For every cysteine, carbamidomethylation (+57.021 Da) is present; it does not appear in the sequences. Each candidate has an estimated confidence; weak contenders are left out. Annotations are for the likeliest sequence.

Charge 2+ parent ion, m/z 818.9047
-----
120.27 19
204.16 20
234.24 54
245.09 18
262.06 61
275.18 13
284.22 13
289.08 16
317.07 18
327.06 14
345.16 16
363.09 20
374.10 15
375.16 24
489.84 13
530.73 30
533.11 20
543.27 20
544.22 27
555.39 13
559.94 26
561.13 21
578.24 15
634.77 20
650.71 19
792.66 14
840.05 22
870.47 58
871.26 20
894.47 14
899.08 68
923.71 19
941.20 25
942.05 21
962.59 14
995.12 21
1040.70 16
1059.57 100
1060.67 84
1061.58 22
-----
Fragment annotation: 1059.57 is y10, 1060.67 is y10 isotope, 262.06 is b2, 234.24 is a2, 204.16 is y2, 363.09 is b3, 120.27 is imm(F), 245.09 is b2-NH3, 345.16 is b3-H2O, 374.10 is y4, 578.24 is b6, 962.59 is y9, 275.18 is y3
Assignment: NFTSGAPLTNEMVAGK [almost certain, 99%]
Modifications: none | Monoisotopic mass: 1635.7927 Da | Mass error: +1.3 ppm | Share of listed intensity explained: 42% | Precursor neutral mass: 1635.795 Da | Stretches of unproven order: N1-F2, S4-A6, L8-M12, G15-K16

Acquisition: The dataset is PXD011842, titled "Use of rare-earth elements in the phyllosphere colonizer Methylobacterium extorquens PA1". Biological source: Methylorubrum extorquens PA1. Sample details: strain: PA1; material: bacterial cells; setting: in planta (Arabidopsis thaliana phyllosphere). The digesting enzyme was trypsin. The spectra come from Orbitrap Fusion, and fragmentation was by HCD. Low-resolution MS/MS; allow 0.5 m/z on fragment masses.